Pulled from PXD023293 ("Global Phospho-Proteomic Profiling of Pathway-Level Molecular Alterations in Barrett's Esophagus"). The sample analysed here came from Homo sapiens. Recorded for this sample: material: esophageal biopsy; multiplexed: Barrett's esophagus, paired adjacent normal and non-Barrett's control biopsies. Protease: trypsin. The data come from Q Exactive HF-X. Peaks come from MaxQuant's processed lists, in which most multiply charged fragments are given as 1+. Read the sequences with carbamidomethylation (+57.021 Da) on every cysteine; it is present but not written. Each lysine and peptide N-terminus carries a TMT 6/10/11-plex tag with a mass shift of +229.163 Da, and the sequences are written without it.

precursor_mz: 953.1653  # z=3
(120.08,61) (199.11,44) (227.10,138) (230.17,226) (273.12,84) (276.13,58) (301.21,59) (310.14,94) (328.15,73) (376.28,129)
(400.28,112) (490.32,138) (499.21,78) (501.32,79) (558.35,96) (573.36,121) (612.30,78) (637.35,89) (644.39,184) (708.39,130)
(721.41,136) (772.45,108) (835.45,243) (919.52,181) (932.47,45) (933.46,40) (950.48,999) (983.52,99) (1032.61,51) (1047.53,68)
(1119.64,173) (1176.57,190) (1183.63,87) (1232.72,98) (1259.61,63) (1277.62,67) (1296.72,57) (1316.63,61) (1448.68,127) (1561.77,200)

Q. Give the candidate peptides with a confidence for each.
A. AVTGYNDPETGNIISLFQAM(ox)NK (prob. 0.99)

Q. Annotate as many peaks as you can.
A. 120.08 (imm(F)); 199.11 (int. PE-CO); 227.10 (int. PE); 230.17 (intact tag); 273.12 (int. TGN); 276.13 (int. FQ); 301.21 (b1); 310.14 (int. PET-H2O); 328.15 (int. PET); 376.28 (y1); 400.28 (b2); 490.32 (y2); 499.21 (int. PETGN); 501.32 (b3); 558.35 (b4); 573.36 (y3-CH4SO); 612.30 (int. PETGNI); 637.35 (y3); 644.39 (y4-CH4SO); 708.39 (y4); 721.41 (b5); 772.45 (y5-CH4SO); 835.45 (b6); 919.52 (y6-CH4SO); 932.47 (b7-H2O); 933.46 (b7-NH3); 950.48 (b7); 983.52 (y6); 1032.61 (y7-CH4SO); 1047.53 (b8); 1119.64 (y8-CH4SO); 1176.57 (b9); 1183.63 (y8); 1232.72 (y9-CH4SO); 1259.61 (b10-H2O); 1277.62 (b10); 1296.72 (y9); 1316.63 (b11-H2O); 1448.68 (b12); 1561.77 (b13)

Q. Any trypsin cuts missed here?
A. No missed sites.